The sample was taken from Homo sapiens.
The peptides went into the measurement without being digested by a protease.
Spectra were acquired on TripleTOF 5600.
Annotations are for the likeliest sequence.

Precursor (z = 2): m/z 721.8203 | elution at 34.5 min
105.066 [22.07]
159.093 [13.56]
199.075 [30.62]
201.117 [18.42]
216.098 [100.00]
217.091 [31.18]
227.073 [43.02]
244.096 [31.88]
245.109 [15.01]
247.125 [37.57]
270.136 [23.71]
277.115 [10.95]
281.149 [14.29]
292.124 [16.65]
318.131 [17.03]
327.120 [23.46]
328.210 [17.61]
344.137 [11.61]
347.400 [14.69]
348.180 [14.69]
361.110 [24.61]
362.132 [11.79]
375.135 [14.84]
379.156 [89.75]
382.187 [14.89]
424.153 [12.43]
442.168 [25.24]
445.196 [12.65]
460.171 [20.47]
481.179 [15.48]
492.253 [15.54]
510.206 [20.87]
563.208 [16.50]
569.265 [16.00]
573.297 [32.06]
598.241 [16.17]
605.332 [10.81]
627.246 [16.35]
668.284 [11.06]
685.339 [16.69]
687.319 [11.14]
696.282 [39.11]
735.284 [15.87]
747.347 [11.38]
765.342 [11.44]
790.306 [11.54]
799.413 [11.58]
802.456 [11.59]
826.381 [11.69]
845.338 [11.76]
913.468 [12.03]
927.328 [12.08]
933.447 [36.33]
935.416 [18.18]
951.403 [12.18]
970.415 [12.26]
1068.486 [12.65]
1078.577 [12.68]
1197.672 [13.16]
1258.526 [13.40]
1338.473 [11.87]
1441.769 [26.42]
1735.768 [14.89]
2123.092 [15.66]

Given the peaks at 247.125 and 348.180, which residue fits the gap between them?
The match is threonine (T): gap 101.055, residue mass 101.048.

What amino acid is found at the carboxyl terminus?
Leucine or isoleucine (L/I)

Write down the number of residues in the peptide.
Number of residues: 12.

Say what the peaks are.
247.125  y2 +DL
348.180  y3 +T
747.347  y7
933.447  y8 +W
216.098  b2 +SQ
379.156  b3 +Y
510.206  b4 +M
696.282  b5 +W
445.196  y4-H2O
199.075  b2-NH3
362.132  b3-NH3
735.284  b6-H2O
668.284  a5
460.171  QDTD internal
159.093  imm(W)

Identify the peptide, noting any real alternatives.
SQYMWGVQDTDL, 99%

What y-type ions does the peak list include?
y2, y3, y7 and y8.

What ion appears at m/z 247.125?
Identity of m/z 247.125: y2 - the last 2 residues (DL), charge 1+.